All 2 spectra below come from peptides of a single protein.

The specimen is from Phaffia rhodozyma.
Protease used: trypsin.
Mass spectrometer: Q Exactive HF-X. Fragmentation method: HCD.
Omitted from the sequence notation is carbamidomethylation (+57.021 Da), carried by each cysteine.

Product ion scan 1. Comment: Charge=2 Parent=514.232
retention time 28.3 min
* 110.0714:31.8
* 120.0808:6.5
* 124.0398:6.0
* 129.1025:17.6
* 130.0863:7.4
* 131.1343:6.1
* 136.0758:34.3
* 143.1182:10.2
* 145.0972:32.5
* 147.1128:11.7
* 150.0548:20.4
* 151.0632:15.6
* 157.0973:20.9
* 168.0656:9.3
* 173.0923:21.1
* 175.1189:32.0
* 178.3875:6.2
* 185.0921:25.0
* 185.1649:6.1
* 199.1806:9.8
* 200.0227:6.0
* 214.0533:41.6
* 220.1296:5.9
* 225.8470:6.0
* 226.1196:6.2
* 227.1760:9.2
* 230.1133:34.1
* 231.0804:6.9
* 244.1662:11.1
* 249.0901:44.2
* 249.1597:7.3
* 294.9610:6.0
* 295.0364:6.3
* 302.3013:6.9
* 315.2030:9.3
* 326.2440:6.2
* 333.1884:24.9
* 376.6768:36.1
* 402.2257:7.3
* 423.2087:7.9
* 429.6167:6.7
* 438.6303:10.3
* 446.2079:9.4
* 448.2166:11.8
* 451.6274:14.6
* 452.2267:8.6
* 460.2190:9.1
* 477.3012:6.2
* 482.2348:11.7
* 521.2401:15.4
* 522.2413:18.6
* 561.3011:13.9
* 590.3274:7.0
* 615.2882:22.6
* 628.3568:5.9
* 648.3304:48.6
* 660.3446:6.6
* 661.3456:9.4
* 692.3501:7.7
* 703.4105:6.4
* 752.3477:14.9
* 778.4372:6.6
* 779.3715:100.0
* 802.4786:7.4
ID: TM[+15.9949]MSIDSAR (prob. 0.99)
Explained peaks: 175.1189: y1, 185.0921: b2-CH4SO, 231.0804: b2-H2O, 249.0901: b2, 333.1884: y3, 448.2166: y4, 482.2348: prec-CH4SO++, 561.3011: y5, 648.3304: y6, 779.3715: y7

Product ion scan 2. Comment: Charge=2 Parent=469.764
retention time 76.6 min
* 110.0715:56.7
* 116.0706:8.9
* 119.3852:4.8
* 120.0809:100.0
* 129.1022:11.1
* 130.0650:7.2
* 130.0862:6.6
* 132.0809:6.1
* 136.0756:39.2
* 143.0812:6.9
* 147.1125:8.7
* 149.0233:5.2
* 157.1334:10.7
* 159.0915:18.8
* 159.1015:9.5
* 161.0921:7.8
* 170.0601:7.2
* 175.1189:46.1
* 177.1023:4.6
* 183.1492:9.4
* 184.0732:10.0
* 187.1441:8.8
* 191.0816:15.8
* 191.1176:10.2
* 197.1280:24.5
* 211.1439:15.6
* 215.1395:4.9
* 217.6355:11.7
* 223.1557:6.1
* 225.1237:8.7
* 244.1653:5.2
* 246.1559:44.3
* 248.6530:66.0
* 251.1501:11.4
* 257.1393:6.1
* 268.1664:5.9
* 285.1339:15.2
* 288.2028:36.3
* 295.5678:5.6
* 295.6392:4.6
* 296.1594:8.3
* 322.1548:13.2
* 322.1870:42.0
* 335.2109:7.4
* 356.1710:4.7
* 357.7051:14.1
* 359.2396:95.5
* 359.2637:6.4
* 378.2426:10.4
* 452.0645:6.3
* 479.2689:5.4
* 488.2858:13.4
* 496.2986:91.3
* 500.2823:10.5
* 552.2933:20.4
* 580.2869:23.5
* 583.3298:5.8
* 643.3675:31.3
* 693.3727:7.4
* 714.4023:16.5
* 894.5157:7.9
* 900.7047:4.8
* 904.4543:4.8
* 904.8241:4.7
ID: [-17.0265]-QLAFHLAR (prob. 0.99)
Explained peaks: 110.0715: imm. H, 120.0809: imm. F, 175.1189: y1, 197.1280: a2, 223.1557: internal HL-CO, 225.1237: b2, 246.1559: y2, 248.6530: y4++, 251.1501: internal HL, 257.1393: internal FH-CO, 268.1664: a3, 285.1339: internal FH, 296.1594: b3, 322.1870: y5++, 356.1710: internal AFH, 357.7051: y6++, 359.2396: y3, 479.2689: y4-NH3, 496.2986: y4, 552.2933: a5, 580.2869: b5, 643.3675: y5, 693.3727: b6, 714.4023: y6

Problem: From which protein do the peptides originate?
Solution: 26S proteasome regulatory subunit RPN1 (A0A0F7SQA7).

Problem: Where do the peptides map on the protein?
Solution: QLAFHLAR (344-351), TMMSIDSAR (418-426).

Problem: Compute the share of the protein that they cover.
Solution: The peptides include 17 of the 950 residues of the protein (2%).